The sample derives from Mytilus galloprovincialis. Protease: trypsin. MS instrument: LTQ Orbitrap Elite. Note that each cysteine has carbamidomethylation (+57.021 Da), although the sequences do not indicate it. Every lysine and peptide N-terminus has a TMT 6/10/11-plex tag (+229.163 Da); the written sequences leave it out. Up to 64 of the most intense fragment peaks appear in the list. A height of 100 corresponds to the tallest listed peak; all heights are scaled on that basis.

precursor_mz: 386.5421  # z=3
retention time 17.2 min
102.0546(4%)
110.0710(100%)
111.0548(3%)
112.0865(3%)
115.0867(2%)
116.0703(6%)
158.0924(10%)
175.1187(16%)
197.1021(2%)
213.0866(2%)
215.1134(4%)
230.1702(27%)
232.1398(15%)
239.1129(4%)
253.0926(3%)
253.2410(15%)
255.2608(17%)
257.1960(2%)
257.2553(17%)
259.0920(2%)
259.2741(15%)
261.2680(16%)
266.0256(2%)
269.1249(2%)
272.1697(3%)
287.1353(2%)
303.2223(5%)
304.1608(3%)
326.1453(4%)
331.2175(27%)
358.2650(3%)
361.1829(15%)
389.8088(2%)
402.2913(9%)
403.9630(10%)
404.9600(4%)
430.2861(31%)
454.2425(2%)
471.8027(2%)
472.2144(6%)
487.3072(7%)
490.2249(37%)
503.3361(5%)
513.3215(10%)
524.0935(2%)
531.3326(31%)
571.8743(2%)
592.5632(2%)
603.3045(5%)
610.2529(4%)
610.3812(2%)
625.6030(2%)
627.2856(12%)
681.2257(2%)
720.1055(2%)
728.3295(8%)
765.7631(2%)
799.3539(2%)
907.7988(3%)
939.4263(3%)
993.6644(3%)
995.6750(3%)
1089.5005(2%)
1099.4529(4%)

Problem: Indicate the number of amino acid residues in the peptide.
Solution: It contains 8 residues.

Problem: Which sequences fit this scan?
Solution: TVTHEEGR, almost certain, 99%

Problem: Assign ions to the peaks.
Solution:
ion	m/z
Imm-E	102.0546
Imm-H	110.0710
Imm-R-NH3	112.0865
y1-NH3	158.0924
y1	175.1187
y2-NH3	215.1134
whole tag	230.1702
y2	232.1398
internal TH	239.1129
internal EE	259.0920
a1	303.2223
b1	331.2175
y3	361.1829
a2	402.2913
b2	430.2861
y4-H2O	472.2144
y4	490.2249
a3	503.3361
b3-H2O	513.3215
b3	531.3326
y5-NH3	610.2529
y5	627.2856
y6	728.3295

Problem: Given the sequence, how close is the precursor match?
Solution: Taking 386.5419 as the calculated m/z, the error equals +0.5 ppm.